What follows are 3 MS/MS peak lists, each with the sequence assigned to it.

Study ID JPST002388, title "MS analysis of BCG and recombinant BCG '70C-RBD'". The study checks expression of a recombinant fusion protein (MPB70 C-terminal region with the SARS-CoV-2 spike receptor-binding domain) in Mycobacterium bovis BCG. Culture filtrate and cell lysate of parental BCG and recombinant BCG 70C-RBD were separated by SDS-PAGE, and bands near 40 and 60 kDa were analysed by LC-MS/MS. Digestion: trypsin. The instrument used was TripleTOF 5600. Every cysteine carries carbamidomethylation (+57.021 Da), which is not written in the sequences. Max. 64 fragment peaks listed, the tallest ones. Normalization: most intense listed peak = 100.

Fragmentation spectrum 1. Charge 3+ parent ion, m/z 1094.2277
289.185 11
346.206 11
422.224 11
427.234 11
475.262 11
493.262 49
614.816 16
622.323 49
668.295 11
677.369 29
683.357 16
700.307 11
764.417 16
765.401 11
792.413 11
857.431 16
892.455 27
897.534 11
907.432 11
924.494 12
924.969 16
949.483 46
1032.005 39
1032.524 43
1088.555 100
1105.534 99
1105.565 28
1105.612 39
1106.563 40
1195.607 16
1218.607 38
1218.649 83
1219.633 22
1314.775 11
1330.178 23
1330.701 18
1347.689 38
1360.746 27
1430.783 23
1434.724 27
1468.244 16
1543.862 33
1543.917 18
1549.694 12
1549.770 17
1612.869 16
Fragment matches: 1088.56 (b23(2+)) | 1218.65 (y12) | 622.32 (y6) | 949.48 (b11) | 1032.01 (b22(2+)) | 1347.69 (y13) | 1543.86 (b17) | 677.37 (b7) | 1105.57 (y11) | 1434.72 (y14) | 892.46 (b10) | 1330.18 (b28(2+)) | 1430.78 (b16) | 764.42 (b8) | 1468.24 (b30(2+)) | 1612.87 (b18-H2O) | 614.82 (b14-H2O(2+)) | 289.19 (y3) | 346.21 (y4) | 792.41 (y8)
Interpretation: HNVAAALSGAGPSLIALSTDSELPTDAVEFGAAK [highly likely, 90%]
Modified residues: none
Theoretical neutral mass: 3279.6623 Da
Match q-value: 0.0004
Order taken from the database: H1-L7, G9-A10, P12-A16, S18-D20, P24-D26, A27-V28, E29-F30, A32-K34

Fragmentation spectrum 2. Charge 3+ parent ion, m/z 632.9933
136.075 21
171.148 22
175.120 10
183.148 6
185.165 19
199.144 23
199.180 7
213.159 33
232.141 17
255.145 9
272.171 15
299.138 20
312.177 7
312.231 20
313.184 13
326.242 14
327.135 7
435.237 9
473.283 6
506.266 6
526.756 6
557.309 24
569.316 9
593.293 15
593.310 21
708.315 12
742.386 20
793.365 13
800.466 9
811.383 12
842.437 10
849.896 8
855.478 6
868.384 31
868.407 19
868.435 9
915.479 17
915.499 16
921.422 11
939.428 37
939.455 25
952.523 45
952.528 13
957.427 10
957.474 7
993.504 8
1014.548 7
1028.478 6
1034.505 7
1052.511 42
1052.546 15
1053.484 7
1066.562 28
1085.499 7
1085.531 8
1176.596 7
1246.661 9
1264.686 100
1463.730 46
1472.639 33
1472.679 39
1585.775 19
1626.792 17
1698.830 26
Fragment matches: 1472.64 (y15) | 1698.83 (y17) | 939.46 (y8-H2O) | 199.14 (b2) | 171.15 (a2) | 312.23 (b3) | 1585.78 (b17) | 326.24 (internal VII) | 793.37 (y16(2+)) | 708.32 (y14(2+)) | 842.44 (y7) | 175.12 (y1) | 569.32 (y5) | 1085.53 (y10) | 957.47 (y8) | 312.18 (y2) | 1028.48 (y9)
Interpretation: VVIIGGGDTGADCLGTVHR [almost certain, 99%]
Modified residues: only the fixed ones
Theoretical neutral mass: 1895.9523 Da
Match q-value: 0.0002
Order taken from the database: G6-T9, C13-L14, G15-V17

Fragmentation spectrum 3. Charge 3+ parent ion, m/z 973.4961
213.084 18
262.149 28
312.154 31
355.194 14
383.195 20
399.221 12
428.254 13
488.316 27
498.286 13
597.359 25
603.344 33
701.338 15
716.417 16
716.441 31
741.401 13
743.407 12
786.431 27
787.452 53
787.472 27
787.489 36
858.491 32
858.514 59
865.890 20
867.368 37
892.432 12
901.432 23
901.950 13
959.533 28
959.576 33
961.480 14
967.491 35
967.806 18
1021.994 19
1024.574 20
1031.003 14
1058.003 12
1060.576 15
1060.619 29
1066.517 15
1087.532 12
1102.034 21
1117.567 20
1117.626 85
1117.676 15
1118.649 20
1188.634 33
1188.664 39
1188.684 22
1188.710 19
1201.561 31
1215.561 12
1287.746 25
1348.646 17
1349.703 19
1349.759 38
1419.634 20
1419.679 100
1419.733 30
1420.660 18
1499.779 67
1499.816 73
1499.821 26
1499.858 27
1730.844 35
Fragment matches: 1419.68 (b15) | 1117.63 (y11) | 1499.82 (y15) | 858.51 (y8) | 1188.66 (y12) | 967.49 (parent-H2O(3+)) | 1730.84 (b18) | 603.34 (y5) | 716.44 (y6) | 1201.56 (b13) | 1060.62 (y10) | 959.53 (y9) | 262.15 (y2) | 787.47 (y7) | 488.32 (y4) | 786.43 (b8) | 1287.75 (y13) | 901.43 (b19(2+)) | 1102.03 (b24(2+)) | 383.20 (internal APDV) | 1021.99 (b22-H2O(2+)) | 967.81 (parent-NH3(3+)) | 1348.65 (b14) | 701.34 (b15-H2O(2+)) | 1066.52 (b23(2+)) | 1031.00 (b22(2+)) | 428.25 (b4) | 741.40 (y15-H2O(2+)) | 1058.00 (b23-NH3(2+)) | 1087.53 (b11) | 892.43 (b19-H2O(2+))
Interpretation: KEGLSTGLGDEGGFAPDVAGTTAALDLISR [almost certain, 99%]
Modified residues: none
Theoretical neutral mass: 2917.4669 Da
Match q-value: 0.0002
Order taken from the database: K1-L4, S5-L8, G9-E11, P16-D17, S29-R30